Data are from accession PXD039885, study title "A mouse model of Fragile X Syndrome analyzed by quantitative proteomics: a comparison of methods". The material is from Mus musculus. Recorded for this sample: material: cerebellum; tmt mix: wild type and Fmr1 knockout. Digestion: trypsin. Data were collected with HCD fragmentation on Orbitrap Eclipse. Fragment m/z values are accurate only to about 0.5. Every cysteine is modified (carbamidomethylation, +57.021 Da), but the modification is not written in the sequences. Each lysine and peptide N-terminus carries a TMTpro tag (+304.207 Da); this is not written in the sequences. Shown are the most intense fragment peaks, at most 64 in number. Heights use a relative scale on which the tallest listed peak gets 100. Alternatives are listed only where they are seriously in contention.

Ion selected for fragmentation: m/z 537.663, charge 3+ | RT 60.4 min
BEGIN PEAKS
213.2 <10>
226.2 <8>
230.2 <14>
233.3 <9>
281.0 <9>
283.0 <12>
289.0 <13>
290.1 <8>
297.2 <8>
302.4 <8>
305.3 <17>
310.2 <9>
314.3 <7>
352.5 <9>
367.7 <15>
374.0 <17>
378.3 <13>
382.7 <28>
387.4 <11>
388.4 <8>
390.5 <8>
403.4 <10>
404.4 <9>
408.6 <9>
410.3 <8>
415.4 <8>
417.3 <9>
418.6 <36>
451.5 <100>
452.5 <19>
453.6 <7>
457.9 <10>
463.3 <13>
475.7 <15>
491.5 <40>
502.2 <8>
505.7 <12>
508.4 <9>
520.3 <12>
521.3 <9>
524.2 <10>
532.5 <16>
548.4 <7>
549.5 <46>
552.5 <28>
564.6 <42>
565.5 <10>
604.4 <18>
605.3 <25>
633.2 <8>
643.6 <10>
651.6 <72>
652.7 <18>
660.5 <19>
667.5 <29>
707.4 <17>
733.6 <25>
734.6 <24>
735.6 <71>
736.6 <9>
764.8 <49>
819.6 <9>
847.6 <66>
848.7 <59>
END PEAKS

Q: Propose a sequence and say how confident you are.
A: WLENISLK
Estimated probability: 0.99

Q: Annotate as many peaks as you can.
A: [(451.5, "y1"), (651.6, "y3"), (847.6, "b4"), (764.8, "y4"), (564.6, "y2"), (491.5, "b1"), (733.6, "b3"), (452.5, "y1 13C"), (652.7, "y3 13C"), (604.4, "b2"), (283.0, "y2++"), (565.5, "y2 13C"), (415.4, "b4-H2O++")]

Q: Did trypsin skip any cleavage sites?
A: None present.